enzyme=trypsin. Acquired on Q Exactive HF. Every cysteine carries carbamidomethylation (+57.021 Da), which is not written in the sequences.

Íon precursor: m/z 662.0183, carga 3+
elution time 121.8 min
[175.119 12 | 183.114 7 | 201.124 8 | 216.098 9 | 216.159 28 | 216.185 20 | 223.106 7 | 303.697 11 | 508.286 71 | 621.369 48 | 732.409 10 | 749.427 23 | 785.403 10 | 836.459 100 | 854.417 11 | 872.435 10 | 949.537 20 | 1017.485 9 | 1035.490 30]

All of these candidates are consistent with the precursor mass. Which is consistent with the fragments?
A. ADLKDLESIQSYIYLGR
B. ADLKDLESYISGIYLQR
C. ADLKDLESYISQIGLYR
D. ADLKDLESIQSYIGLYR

ADLKDLESYISQIGLYR, choice C. Series b and y, matched ions: 5 for A, 7 for B, 9 for C and 5 for D.

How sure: 99%
Explained peaks: [(175.119, "y1"), (183.114, "int IS-H2O"), (201.124, "int IS"), (216.098, "int SQ"), (508.286, "y4"), (621.369, "y5"), (732.409, "y6-NH3"), (749.427, "y6"), (785.403, "b7"), (836.459, "y7"), (854.417, "b8-H2O"), (872.435, "b8"), (949.537, "y8"), (1017.485, "b9-H2O"), (1035.490, "b9")]